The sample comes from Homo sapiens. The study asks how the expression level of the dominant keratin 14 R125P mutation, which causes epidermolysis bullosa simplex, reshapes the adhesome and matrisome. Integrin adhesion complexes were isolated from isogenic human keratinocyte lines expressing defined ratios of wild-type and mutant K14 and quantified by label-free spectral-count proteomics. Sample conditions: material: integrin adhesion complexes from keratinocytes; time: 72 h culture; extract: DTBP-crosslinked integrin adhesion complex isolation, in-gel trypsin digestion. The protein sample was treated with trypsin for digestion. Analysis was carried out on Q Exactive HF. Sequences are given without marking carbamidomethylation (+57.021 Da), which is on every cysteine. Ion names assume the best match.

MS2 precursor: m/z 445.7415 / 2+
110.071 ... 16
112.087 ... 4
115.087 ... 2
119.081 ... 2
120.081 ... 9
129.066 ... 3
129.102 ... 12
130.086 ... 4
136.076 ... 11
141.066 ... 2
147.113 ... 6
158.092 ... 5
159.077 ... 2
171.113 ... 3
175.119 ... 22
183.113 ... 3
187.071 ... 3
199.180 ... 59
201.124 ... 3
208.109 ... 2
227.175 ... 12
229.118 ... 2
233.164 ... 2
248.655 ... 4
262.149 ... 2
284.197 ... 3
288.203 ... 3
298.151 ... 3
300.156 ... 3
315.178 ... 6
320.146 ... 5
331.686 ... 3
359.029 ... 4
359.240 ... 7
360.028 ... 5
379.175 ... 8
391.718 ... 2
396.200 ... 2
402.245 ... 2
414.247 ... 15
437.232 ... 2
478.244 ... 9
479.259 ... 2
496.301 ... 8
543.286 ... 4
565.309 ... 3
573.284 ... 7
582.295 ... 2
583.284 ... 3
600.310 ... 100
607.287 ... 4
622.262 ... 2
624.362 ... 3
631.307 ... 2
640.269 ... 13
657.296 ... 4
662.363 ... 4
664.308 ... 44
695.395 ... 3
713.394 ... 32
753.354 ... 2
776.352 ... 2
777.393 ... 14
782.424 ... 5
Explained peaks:
  112.087 immonium R-NH3
  158.092 y1-NH3
  175.119 y1
  199.180 a2
  227.175 b2
  284.197 b3
  300.156 LGE internal
  315.178 y3-CH4SO
  379.175 y3
  414.247 y4-CH4SO
  437.232 parent-NH3(2+)
  478.244 y4
  543.286 y5-CH4SO
  600.310 y6-CH4SO
  607.287 y5
  664.308 y6
  713.394 y7-CH4SO
  777.393 y7
Rank 1: ILGEVGM(ox)R, probability 99%
Mods: oxidation on M7
Theoretical neutral mass: 889.4691 Da
Precursor error: -0.8 ppm
Cleavages seen: 6 of 7
Protein's organism: Homo sapiens
Measured neutral mass: 889.468 Da
Residues whose order the peaks leave open: G6-M7